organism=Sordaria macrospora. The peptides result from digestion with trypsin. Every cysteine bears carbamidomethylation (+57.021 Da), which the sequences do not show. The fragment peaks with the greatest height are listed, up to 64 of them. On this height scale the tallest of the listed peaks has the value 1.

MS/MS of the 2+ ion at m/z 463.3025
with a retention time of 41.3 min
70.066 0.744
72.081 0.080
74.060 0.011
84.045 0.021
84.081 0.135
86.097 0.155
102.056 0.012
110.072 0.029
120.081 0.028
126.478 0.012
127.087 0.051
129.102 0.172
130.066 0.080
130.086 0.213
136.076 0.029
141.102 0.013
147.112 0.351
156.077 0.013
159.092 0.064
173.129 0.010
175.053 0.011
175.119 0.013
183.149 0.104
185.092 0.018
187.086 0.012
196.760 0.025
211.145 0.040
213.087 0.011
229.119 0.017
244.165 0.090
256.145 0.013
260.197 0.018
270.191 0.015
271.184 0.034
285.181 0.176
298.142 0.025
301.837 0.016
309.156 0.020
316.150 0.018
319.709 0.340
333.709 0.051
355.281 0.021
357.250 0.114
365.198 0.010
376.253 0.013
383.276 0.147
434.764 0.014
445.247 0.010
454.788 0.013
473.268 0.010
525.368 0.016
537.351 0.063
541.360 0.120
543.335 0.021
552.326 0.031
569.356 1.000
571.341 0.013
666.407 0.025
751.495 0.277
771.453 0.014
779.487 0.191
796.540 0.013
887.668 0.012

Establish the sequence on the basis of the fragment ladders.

The precursor m/z of 463.3025 at charge 2+ translates to a neutral mass of 924.590 Da.

y ladder, read from the C-terminal end, beginning with water plus a proton (19.018):
y1 147.112: +128.094 = K
y2 260.197: +113.085 = L/I
y3 357.250: +97.053 = P
Beyond the last y ion, up to the whole peptide (MH+): 568.35 = a gap that this step does not resolve

b ions, from the N-terminus, starting at a proton (1.007):
b2 270.191: +269.184 = a gap that fits L/I + R (order open)
b3 383.276: +113.085 = L/I
b4 569.356: +186.080 = W
b5 666.407: +97.051 = P
b6 779.487: +113.080 = L/I
Final b -> MH+ less water: 128.10 = K

Combined: [269.184]LWPLK. These steps give only the mass of each gap. Each L may be isoleucine.

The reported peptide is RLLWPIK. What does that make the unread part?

- RL: calculated 269.185, observed 269.184
The whole peptide comes to 924.591 Da, against 924.590 measured.

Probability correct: 0.99
What each peak is:
imm P	70.07
imm K-NH3	84.08
imm L/I	86.10
y1-H2O	129.10
y1-NH3	130.09
y1	147.11
imm W	159.09
internal-PI-CO	183.15
internal-PI	211.15
y2	260.20
b2	270.19
b4^2	285.18
b5^2	333.71
a3	355.28
y3	357.25
b3	383.28
p-NH3^2	454.79
a4	541.36
b4-NH3	552.33
b4	569.36
b5	666.41
a6	751.50
b6	779.49